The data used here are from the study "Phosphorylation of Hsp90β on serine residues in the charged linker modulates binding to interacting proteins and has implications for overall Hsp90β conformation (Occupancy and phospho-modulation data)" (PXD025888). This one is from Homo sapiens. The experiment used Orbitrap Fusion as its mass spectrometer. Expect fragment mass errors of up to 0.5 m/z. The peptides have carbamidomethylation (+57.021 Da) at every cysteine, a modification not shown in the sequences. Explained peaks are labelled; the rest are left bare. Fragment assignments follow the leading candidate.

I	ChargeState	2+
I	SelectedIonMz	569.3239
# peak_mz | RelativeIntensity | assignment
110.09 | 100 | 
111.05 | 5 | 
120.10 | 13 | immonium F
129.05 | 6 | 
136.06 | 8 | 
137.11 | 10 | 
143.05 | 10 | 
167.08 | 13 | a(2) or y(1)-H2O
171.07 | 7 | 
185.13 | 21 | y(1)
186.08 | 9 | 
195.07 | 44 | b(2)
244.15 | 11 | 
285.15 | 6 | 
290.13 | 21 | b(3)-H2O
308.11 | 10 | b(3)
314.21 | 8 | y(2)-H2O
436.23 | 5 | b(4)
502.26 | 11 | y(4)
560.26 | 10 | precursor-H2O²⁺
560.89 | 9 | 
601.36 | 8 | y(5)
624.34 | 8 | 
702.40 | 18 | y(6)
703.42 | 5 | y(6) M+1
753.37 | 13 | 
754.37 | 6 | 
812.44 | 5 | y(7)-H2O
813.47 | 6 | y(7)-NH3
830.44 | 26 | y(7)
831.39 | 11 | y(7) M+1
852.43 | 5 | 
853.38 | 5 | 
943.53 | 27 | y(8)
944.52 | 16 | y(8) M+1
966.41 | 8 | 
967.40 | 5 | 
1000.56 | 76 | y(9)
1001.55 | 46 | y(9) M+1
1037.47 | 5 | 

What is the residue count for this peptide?
The peptide is 10 residues long.

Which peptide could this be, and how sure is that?
HGLQTVGIFR[+10.0083]
Est. probability: 0.99
Could also be: none in contention

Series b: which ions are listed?
b2, b3 and b4.

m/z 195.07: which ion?
m/z 195.07 is due to b(2), that is, the first 2 residues (HG), charge 1+.